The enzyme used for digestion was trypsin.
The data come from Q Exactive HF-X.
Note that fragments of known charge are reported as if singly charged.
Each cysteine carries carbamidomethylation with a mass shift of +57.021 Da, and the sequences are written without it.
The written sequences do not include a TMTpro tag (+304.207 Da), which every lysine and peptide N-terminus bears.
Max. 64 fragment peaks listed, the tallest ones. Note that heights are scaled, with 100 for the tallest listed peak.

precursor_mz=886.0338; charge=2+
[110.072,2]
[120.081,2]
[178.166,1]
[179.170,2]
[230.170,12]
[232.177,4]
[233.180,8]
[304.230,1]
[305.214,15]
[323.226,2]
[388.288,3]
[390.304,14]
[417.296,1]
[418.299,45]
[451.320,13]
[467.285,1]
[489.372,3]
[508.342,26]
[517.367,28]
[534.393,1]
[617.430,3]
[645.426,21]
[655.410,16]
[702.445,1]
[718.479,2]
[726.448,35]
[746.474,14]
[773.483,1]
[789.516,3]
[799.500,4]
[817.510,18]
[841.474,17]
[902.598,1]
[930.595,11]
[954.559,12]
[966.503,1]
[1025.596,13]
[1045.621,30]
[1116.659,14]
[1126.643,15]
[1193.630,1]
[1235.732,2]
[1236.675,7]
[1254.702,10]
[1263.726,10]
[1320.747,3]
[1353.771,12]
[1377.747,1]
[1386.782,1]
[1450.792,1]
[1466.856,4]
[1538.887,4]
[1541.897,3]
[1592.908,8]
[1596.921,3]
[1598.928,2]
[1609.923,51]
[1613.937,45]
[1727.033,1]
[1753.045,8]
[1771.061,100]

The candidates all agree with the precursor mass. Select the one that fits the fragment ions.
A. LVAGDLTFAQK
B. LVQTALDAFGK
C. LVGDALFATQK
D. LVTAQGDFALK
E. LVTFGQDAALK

Final answer: B, LVQTALDAFGK.

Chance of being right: 0.99
Labelled peaks: 451.320 is y1, 508.342 is y2, 655.410 is y3, 726.448 is y4, 841.474 is y5, 954.559 is y6, 1025.596 is y7, 1126.643 is y8, 1254.702 is y9, 1353.771 is y10, 418.299 is b1, 517.367 is b2, 645.426 is b3, 746.474 is b4, 817.510 is b5, 930.595 is b6, 1045.621 is b7, 1116.659 is b8, 1263.726 is b9, 1320.747 is b10, 799.500 is b5-H2O, 390.304 is a1, 489.372 is a2, 617.430 is a3, 718.479 is a4, 789.516 is a5, 902.598 is a6, 1235.732 is a9, 1771.061 is p, 120.081 is imm. F, 305.214 is whole tag